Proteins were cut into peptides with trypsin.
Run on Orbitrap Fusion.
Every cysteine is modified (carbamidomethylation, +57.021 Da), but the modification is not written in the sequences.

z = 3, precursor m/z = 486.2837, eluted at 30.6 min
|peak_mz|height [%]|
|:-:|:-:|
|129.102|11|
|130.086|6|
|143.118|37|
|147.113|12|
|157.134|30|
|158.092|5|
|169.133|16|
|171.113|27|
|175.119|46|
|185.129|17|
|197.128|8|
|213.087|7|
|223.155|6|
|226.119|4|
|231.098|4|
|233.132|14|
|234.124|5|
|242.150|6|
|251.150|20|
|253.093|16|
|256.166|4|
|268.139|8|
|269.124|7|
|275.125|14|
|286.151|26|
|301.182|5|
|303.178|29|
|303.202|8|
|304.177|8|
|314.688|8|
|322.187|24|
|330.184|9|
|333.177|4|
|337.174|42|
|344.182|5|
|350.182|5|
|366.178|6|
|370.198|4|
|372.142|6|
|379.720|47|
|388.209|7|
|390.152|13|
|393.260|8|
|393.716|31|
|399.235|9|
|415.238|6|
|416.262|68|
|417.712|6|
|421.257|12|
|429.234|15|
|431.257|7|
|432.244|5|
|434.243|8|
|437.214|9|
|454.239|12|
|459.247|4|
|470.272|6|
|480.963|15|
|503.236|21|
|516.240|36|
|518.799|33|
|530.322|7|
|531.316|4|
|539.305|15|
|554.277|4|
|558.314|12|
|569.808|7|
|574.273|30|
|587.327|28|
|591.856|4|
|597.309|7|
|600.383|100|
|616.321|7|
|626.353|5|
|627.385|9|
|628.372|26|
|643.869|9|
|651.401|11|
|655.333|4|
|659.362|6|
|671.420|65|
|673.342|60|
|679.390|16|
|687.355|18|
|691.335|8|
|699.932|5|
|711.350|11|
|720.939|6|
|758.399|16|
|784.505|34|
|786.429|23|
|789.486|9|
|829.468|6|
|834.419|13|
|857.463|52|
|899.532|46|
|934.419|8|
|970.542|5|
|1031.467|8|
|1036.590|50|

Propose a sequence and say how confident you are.
VALHHDLALALQR 0.99

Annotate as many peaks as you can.
143.118 = a(2)+; 157.134 = internal AL-CO; 158.092 = y(1)-NH3+; 171.113 = b(2)+; 175.119 = y(1)+; 185.129 = internal AL; 223.155 = internal LH-CO; 242.150 = internal LQ; 251.150 = internal LH; 253.093 = internal HD; 256.166 = internal ALA; 275.125 = internal HH; 286.151 = y(2)-NH3+; 303.178 = y(2)+; 322.187 = internal ALH; 337.174 = b(6)++; 366.178 = internal HDL; 388.209 = internal LHH; 390.152 = internal HHD; 393.260 = a(4)+; 393.716 = b(7)++; 399.235 = y(3)-NH3+; 416.262 = y(3)+; 421.257 = b(4)+; 429.234 = b(8)++; 437.214 = internal HDLA; 459.247 = internal ALHH; 470.272 = y(4)-NH3+; 503.236 = internal LHHD; 518.799 = y(9)++; 530.322 = a(5)+; 558.314 = b(5)+; 587.327 = y(10)++; 600.383 = y(5)+; 643.869 = y(11)++; 655.333 = b(6)-H2O+; 671.420 = y(6)+; 673.342 = b(6)+; 679.390 = y(12)++; 784.505 = y(7)+; 786.429 = b(7)+; 829.468 = a(8)+; 857.463 = b(8)+; 899.532 = y(8)+; 970.542 = b(9)+; 1036.590 = y(9)+

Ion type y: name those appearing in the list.
y1, y2, y3, y5, y6, y7, y8, y9, y10, y11 and y12.